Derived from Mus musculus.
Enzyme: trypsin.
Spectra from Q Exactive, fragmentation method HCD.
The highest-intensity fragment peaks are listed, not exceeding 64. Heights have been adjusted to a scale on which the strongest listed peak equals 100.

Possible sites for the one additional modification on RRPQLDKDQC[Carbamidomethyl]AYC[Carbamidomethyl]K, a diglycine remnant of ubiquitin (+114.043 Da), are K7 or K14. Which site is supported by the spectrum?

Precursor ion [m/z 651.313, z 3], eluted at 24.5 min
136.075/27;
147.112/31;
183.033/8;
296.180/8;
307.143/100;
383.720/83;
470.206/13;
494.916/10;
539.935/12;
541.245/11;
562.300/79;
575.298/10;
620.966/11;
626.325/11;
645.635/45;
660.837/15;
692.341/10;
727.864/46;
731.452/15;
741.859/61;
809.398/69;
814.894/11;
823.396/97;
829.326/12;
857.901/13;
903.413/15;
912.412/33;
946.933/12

Agreement with y2 at 307.143, b8^2 at 562.300 and b12^2 at 823.396 is found for K7 but not for K14. Site = K7; peptide = RRPQLDK[GG]DQC[Carbamidomethyl]AYC[Carbamidomethyl]K.

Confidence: firm, 99%
Fragment assignments: imm. Y 136.08; y1 147.11; b2-NH3 296.18; y2 307.14; b6^2 383.72; y3 470.21; y4 541.25; b8^2 562.30; b9^2 626.33; p-NH3^3 645.64; b11^2 741.86; b12-NH3^2 814.89; b12^2 823.40; y6 829.33; b13^2 903.41